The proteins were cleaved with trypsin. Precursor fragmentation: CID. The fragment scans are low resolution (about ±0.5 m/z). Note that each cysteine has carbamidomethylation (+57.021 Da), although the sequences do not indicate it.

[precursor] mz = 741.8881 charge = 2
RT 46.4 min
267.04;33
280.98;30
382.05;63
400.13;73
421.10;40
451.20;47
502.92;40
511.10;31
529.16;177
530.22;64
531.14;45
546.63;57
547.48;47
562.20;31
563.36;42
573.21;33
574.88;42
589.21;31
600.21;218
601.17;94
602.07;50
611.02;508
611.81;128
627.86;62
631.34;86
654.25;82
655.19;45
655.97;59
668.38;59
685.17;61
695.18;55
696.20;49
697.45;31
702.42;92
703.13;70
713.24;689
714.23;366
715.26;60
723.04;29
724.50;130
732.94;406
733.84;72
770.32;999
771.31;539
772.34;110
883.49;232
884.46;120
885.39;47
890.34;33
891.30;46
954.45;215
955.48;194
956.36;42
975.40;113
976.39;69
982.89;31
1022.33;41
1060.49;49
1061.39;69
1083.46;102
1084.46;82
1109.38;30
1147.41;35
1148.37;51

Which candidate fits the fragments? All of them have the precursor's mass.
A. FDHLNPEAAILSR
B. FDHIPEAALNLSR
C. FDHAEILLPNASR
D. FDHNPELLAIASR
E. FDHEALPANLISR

(E)

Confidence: 0.99
Peak annotations: 382.05 b3-H2O+, 400.13 b3+, 511.10 b4-H2O+, 529.16 b4+, 530.22 b4+ M+1, 600.21 b5+, 601.17 b5+ M+1, 611.02 y11++, 668.38 y12++, 695.18 b6-H2O+, 713.24 b6+, 714.23 b6+ M+1, 732.94 parent-H2O++, 770.32 y7+, 771.31 y7+ M+1, 883.49 y8+, 884.46 y8+ M+1, 954.45 y9+, 1083.46 y10+, 1084.46 y10+ M+1